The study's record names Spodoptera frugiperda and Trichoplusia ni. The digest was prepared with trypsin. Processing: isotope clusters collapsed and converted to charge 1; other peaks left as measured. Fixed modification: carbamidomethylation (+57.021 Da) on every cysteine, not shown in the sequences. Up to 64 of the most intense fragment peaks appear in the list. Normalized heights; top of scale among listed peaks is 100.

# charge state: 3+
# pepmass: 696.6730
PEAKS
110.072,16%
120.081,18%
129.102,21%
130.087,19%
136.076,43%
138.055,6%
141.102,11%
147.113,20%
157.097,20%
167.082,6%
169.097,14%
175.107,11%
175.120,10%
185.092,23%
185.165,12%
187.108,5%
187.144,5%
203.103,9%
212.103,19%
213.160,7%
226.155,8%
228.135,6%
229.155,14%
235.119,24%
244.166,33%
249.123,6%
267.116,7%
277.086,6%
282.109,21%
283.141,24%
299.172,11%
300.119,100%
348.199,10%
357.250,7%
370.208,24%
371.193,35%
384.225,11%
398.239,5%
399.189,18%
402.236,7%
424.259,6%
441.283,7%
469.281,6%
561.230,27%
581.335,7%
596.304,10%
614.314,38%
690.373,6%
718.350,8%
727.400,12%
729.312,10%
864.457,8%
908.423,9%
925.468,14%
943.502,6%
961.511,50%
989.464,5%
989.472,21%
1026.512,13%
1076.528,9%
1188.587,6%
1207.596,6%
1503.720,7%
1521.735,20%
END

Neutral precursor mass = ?
Multiplying (m/z − 1.00728) by 3 gives a neutral mass of 2086.997 Da.

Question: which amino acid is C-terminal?
K = lysine.

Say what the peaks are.
110.07 → imm. H
129.10 → y1-H2O
130.09 → y1-NH3
136.08 → imm. Y
141.10 → int(PA-CO)
147.11 → y1
157.10 → a2
167.08 → b2-H2O
169.10 → int(PA)
185.09 → b2
212.10 → int(PN)
226.16 → y2-H2O
235.12 → int(PH)
244.17 → y2
282.11 → b3-H2O
283.14 → int(APN)
300.12 → b3
371.19 → a4
384.23 → y4-H2O
399.19 → b4
402.24 → y4
561.23 → int(PNAYD)
596.30 → y6-H2O
614.31 → y6
727.40 → y7
864.46 → y8
943.50 → y9-H2O
961.51 → y9
1076.53 → y10
1503.72 → y14-H2O
1521.74 → y14

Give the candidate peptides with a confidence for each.
PSDVPAPNAYDPHLPDGTPK [very high]

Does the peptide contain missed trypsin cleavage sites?
No.

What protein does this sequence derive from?
LOW QUALITY PROTEIN: uncharacterized protein LOC118263403 (LOC118263403, A0A9R0EFU1, Spodoptera frugiperda), residues 710 to 729.

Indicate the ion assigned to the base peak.
You are looking at b3 at m/z 300.119, which corresponds to the first 3 residues (PSD), charge 1+.